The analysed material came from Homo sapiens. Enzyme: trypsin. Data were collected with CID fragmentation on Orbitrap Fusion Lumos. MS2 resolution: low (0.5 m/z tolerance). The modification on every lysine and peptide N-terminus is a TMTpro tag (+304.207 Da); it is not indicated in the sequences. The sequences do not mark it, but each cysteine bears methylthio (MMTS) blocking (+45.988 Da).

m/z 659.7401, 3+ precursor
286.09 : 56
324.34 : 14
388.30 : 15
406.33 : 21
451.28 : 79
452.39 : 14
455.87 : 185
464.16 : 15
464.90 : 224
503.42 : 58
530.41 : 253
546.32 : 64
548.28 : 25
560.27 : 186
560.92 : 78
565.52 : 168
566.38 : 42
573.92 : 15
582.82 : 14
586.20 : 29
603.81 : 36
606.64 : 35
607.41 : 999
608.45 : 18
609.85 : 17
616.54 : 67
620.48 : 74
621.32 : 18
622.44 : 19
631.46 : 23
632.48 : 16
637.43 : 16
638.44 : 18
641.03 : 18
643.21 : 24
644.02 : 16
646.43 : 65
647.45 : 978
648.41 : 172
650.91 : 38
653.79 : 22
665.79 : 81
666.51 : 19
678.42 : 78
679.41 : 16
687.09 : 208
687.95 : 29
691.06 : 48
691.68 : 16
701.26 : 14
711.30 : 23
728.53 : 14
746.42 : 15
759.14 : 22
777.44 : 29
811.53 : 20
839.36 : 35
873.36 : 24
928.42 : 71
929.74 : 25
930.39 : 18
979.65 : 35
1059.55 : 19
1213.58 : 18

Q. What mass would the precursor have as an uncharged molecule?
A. The calculation (m/z − 1.00728) × 3 returns 1976.198 Da.

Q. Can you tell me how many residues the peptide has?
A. Residues: 13.

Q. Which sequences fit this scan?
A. VVPQTVMATVPVK, firm

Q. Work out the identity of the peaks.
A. 451.28 y1, 647.45 y3, 503.42 b2, 928.42 b6, 464.90 b6^2, 530.41 b7^2, 665.79 b10^2, 811.53 b5-H2O, 455.87 b6-H2O^2, 607.41 b9-H2O^2, 565.52 b8^2 or y8-H2O^2, 653.79 p-H2O^3, 452.39 y1+i, 648.41 y3+i

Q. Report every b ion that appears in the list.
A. b2, b6, b7 and b10.

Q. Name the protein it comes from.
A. Nuclear factor related to kappa-B-binding protein (NFRKB, Q6P4R8), residues 847 to 859.

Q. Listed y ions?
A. y1 and y3.

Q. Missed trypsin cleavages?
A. Zero missed sites.